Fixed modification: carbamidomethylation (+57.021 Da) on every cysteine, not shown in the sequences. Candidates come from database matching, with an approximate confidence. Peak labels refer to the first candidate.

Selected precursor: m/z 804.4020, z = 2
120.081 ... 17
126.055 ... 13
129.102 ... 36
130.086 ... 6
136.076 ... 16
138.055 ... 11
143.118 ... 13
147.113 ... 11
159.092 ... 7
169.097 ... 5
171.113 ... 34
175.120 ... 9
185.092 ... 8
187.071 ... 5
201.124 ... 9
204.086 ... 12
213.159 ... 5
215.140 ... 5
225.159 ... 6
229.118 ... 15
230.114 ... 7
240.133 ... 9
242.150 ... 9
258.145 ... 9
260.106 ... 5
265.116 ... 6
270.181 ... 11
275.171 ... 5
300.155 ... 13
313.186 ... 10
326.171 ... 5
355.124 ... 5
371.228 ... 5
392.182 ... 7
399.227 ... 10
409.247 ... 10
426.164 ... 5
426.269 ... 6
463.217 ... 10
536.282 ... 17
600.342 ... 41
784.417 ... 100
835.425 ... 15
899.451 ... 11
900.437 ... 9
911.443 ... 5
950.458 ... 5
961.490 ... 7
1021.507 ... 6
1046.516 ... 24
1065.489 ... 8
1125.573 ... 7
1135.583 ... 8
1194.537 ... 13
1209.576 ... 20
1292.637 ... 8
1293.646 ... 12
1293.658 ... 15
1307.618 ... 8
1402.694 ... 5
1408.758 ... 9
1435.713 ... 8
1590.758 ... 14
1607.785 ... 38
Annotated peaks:
m/z 147.11: y1
m/z 275.17: y2
m/z 784.42: y7
m/z 899.45: y8
m/z 1046.52: y9
m/z 1209.58: y10
m/z 171.11: b2
m/z 270.18: b3
m/z 399.23: b4
m/z 129.10: y1-H2O
m/z 130.09: y1-NH3
m/z 258.15: y2-NH3
m/z 143.12: a2
m/z 371.23: a4
m/z 1607.79: precursor
m/z 185.09: internal-PS
m/z 201.12: internal-VE-CO
m/z 229.12: internal-VE
m/z 300.16: internal-AVE
m/z 326.17: internal-PEV
m/z 392.18: internal-VEY
m/z 426.16: internal-YFD
m/z 463.22: internal-AVEY
m/z 120.08: F immonium
m/z 136.08: Y immonium
Putative peptide: VAVEYFDPSPEVQK - very strong
Mods: none; Molecular formula: C74H110N16O24; Mass error: +1.0 ppm; From protein: Mitotic checkpoint protein BUB3 (NEMVEDRAFT_v1g226653, A7RYP7); Location: 205-218

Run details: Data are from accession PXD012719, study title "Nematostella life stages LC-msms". Source species: Nematostella vectensis. Cleaved with trypsin. Spectrometer: Q Exactive. Where isotope peaks gave a fragment's charge, it was converted to its singly charged m/z.